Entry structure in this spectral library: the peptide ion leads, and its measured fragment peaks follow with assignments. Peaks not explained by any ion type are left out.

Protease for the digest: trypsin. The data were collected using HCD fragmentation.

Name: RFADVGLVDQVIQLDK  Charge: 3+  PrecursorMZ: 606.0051
[120.081,33] (imm. F); [129.103,22] (y1-H2O); [130.087,10] (y1-NH3); [143.119,7] (internal-GL-CO); [147.114,22] (y1)
[171.114,5] (internal-GL); [185.166,100] (internal-LV-CO); [187.108,6] (internal-DV-CO); [213.161,28] (internal-LV); [214.161,6] (internal-LV M+1)
[215.103,9] (internal-DV); [242.151,14] (internal-IQ); [244.094,25] (internal-DQ); [262.141,15] (y2); [328.189,13] (internal-LVD)
[341.222,5] (internal-QVI); [343.163,17] (internal-VDQ); [375.224,19] (y3); [456.245,5] (internal-LVDQ); [485.274,5] (y4-H2O)
[486.255,17] (y4-NH3); [490.243,22] (b4); [503.285,18] (y4); [589.316,6] (b5); [616.368,32] (y5)
[646.333,76] (b6); [715.437,19] (y6); [731.420,37] (a7); [759.419,83] (b7); [826.469,10] (y7-NH3)
[843.497,7] (y7); [858.484,14] (b8); [958.523,22] (y8); [973.516,11] (b9); [1057.595,5] (y9)
[1101.576,8] (b10)
ID confidence: almost certain

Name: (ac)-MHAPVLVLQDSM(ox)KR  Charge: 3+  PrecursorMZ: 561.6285
[110.072,100] (imm. H); [158.093,18] (y1-NH3); [175.120,74] (y1); [311.118,56] (b2); [382.155,64] (b3)
[473.285,18] (y4-CH4SO); [578.277,53] (b5); [652.306,26] (y5); [691.362,50] (b6); [716.371,42] (y6-CH4SO)
[780.369,38] (y6); [790.433,24] (b7); [829.454,39] (y7-CH4SO); [893.454,29] (y7)
ID confidence: almost certain

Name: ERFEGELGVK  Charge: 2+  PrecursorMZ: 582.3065
[112.087,6] (imm. R-NH3); [120.081,17] (imm. F); [129.103,100] (y1-H2O); [130.087,55] (y1-NH3); [147.113,90] (y1)
[246.183,10] (y2); [269.126,6] (b2-NH3); [303.205,11] (y3); [416.291,10] (y4); [517.790,7] (y9 2+)
[534.273,7] (a4); [562.259,5] (b4); [573.310,10] (precursor-H2O 2+); [720.339,6] (a6); [748.327,33] (b6)
[861.408,10] (b7); [890.440,8] (a8); [918.435,53] (b8); [989.511,34] (a9); [1017.508,18] (b9)
ID confidence: almost certain

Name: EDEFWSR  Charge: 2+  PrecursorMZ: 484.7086
[120.081,100] (imm. F); [158.094,13] (y1-NH3); [159.092,42] (imm. W); [175.120,44] (y1); [217.083,16] (a2)
[227.067,37] (b2-H2O); [245.078,16] (b2); [245.125,11] (y2-NH3); [262.152,78] (y2); [356.109,12] (b3-H2O)
[448.232,92] (y3); [595.300,57] (y4); [706.340,16] (y5-H2O); [839.370,12] (y6)
ID confidence: almost certain